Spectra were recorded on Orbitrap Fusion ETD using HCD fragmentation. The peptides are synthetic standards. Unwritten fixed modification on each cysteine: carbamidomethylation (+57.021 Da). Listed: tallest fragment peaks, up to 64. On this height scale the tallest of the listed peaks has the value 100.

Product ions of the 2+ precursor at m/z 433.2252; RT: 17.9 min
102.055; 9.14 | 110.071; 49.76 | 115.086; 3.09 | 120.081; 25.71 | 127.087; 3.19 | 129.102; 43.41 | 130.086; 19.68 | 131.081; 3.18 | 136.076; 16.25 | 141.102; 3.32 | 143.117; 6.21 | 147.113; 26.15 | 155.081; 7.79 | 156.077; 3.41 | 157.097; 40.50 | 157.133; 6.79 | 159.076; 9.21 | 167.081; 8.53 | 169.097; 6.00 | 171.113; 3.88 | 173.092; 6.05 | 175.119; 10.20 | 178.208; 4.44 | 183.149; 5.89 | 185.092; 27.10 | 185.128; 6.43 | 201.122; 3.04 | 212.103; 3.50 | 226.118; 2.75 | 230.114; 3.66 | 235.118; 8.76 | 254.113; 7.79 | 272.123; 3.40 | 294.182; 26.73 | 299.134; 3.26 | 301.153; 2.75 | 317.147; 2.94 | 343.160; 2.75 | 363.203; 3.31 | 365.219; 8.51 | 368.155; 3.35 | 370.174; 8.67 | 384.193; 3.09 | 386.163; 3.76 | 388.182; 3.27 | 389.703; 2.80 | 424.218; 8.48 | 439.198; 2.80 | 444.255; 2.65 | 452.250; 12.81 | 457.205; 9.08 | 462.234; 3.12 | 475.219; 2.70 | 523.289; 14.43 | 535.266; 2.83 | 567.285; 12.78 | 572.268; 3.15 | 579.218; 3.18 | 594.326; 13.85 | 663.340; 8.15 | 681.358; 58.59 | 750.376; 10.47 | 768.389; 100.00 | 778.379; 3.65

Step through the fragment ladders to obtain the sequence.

The precursor sits at m/z 433.2252 with charge 2+, so the neutral mass is 864.436 Da.

y series (read from the C-terminus; start 19.018, water plus a proton):
y1 147.113: +128.095 = K
y2 294.182: +147.069 = F
y3 365.219: +71.037 = A
y4 452.250: +87.031 = S
y5 523.289: +71.039 = A
y6 594.326: +71.037 = A
y7 681.358: +87.032 = S
y8 768.389: +87.031 = S
From the final y ion to the whole peptide (MH+): 97.05 = P

The b series goes from the N-terminus, and its starting value is a proton (1.007):
b2 185.092: +184.085 = a gap that may be P + S (this step gives no order)
b3 272.123: +87.031 = S
b4 343.160: +71.037 = A
b 572.268: +229.108 = a gap that may be Q + T (this step gives no order)
From the final b ion to the whole peptide (MH+ minus water): 275.16 = a gap that may be F + K (this step gives no order)

The peptide that matches is PSSAASAFK, with a calculated mass of 864.434 Da.

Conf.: 0.99
Assignments:
* 120.081 = imm F
* 129.102 = y1-H2O
* 130.086 = y1-NH3
* 131.081 = internal-SA-CO
* 147.113 = y1
* 157.097 = a2
* 159.076 = internal-SA
* 167.081 = b2-H2O
* 185.092 = b2
* 212.103 = internal-SAA-H2O
* 230.114 = internal-SAA
* 254.113 = b3-H2O
* 272.123 = b3
* 294.182 = y2
* 301.153 = internal-AASA
* 317.147 = internal-SSAA
* 343.160 = b4
* 365.219 = y3
* 424.218 = precursor-H2O²⁺
* 452.250 = y4
* 523.289 = y5
* 572.268 = b7
* 594.326 = y6
* 663.340 = y7-H2O
* 681.358 = y7
* 750.376 = y8-H2O
* 768.389 = y8